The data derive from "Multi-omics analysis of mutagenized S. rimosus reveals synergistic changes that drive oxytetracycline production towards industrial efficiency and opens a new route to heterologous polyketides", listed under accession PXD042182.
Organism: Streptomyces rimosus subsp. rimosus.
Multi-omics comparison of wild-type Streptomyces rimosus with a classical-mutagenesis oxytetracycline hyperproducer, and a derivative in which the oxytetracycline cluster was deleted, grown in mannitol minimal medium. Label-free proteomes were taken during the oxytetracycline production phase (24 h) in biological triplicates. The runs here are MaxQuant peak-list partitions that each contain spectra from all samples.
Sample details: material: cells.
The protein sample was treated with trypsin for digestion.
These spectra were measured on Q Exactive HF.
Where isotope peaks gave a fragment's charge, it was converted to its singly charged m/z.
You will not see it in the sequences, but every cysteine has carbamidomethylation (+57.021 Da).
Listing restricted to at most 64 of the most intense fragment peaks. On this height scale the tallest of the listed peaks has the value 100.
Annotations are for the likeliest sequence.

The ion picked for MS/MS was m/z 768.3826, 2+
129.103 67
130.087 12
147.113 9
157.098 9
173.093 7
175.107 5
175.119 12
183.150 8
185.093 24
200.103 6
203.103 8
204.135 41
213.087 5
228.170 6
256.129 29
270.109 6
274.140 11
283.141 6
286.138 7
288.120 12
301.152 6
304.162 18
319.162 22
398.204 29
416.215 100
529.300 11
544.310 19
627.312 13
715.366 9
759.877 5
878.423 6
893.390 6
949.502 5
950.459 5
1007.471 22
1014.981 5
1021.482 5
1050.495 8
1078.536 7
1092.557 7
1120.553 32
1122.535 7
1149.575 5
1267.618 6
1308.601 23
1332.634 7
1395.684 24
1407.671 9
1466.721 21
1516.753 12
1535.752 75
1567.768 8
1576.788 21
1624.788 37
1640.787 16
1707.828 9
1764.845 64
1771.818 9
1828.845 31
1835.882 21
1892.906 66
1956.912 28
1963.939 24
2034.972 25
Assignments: y1 +K (147.113); y2 +G (204.135); y3 +N(deam) (319.162); y4 +P (416.215); y5 +L (529.300); y8 +EYE (950.459); y9 +A (1021.482); y10 +T (1122.535); y12 +GE (1308.601); y13 +V (1407.671); b2 +KV (228.170); b7 (715.366); b8 +Y (878.423); b9 +E (1007.471); b10 +L (1120.553); b12 +PN(deam) (1332.634); y1-H2O (129.103); y1-NH3 (130.087); y3-H2O (301.152); y4-H2O (398.204); a10 (1092.557); prec-NH3++ (759.877); int. PN(deam)G (270.109); int. VGE (286.138); int. GET (288.120)
Peptide call: KVGETAEYELPN(deam)GK (secure, 99%)
Theoretical neutral mass: 1534.7515 Da
Share of listed intensity explained: 39%
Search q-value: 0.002
From protein: Transcription elongation factor GreA (greA, A0ABY3Z1D4)
Protein positions: 138-151
Organism: Streptomyces rimosus